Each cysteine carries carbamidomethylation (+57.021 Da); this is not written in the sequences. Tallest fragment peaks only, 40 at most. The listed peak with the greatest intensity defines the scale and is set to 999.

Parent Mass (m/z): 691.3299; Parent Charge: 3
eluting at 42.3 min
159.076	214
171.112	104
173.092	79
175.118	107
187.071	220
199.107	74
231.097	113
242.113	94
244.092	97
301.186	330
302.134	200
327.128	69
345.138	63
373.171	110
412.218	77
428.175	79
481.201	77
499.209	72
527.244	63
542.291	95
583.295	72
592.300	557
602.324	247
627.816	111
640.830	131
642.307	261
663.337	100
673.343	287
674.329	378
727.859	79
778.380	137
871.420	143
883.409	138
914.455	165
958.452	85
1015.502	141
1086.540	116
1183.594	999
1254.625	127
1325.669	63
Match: GEGTTATEAAPATGSKPDEPGK (near certain, 99%)
Calculated mass: 2070.9706 Da
Mass error: -1.3 ppm
Bond coverage: 13 of 21
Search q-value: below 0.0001
Protein: Neuromodulin (EGK_11312, G7MKD0)
Location: 119-140
Observed mass: 2070.968 Da
Fragment ions: y12+ = 1183.594, y12++ = 592.300, y3+ = 301.186, y6+ = 642.307, b2+ = 187.071, a2+ = 159.076, internal ATE = 302.134, y9+ = 914.455, y10+ = 1015.502, y16++ = 778.380, y13+ = 1254.625, y11+ = 1086.540, internal TE = 231.097, y13++ = 627.816, internal ATEA = 373.171, y14++ = 663.337, b3+ = 244.092, internal PATGSK = 542.291, internal TA = 173.092, b5-H2O+ = 428.175, y15++ = 727.859, y4-H2O+ = 412.218, b6-H2O+ = 499.209, y12-H2O++ = 583.295, b4-H2O+ = 327.128, y5-H2O+ = 527.244, y14+ = 1325.669, b4+ = 345.138

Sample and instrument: The study covers Macaca mulatta and Rattus norvegicus. Conditions of this sample: material: dorsolateral prefrontal cortex; time: 28.6 years of age; age group: aged; extract: heat-stable fraction, total lysate (unenriched). Protease: trypsin. Data acquired on Q Exactive.